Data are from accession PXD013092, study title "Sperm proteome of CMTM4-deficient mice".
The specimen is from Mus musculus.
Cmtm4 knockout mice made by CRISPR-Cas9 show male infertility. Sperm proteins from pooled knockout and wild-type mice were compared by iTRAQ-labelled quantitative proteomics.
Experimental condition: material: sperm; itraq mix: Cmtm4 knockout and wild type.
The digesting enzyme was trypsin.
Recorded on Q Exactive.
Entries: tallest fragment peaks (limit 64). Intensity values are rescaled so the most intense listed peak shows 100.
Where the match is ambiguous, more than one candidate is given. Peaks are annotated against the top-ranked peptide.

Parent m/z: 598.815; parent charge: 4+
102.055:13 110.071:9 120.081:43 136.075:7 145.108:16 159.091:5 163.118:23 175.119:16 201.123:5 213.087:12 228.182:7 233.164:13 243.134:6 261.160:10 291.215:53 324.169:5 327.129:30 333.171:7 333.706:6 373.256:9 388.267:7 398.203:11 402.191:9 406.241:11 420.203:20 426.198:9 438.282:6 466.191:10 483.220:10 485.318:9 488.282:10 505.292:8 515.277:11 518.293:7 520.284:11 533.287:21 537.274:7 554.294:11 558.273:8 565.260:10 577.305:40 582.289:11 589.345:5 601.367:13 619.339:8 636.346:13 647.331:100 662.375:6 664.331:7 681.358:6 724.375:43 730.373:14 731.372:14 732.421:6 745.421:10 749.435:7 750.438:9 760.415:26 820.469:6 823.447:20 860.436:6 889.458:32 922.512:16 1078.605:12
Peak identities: b5 at 647.331, y1 at 291.215, y5 at 724.375, immonium F at 120.081, y4 at 577.305, b7 at 889.458, internal PDN at 327.129, b6 at 760.415, b4 at 533.287, b3 at 420.203, y6 at 823.447, whole tag at 145.108, y7 at 922.512, immonium E at 102.055, internal PD at 213.087, y9 at 1078.605, internal PDNVGV at 582.289, y3 at 520.284, b4-H2O at 515.277, y2 at 406.241, internal PDNVG at 483.220, internal PDNV at 426.198, b3-H2O at 402.191, a4 at 505.292, a5 at 619.339, b2 at 333.171, internal LE at 243.134, a6 at 732.421, internal SL at 201.123, y10++ at 589.345
Candidate: [+144.1021]-GMSLNLEPDNVGVVVFGNDK[+144.1021]
Est. probability: 99%
Not ruled out: nothing close
Mods: an iTRAQ 4-plex tag on the N-terminus and an iTRAQ 4-plex tag on K20
Molecular formula: C99[13C]6H170N26[15N]2O33S
Bonds covered: 15 of 19
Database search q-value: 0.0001
From protein: ATP synthase F(1) complex subunit alpha, mitochondrial (Atp5f1a, Q03265)
Position in protein: 104-123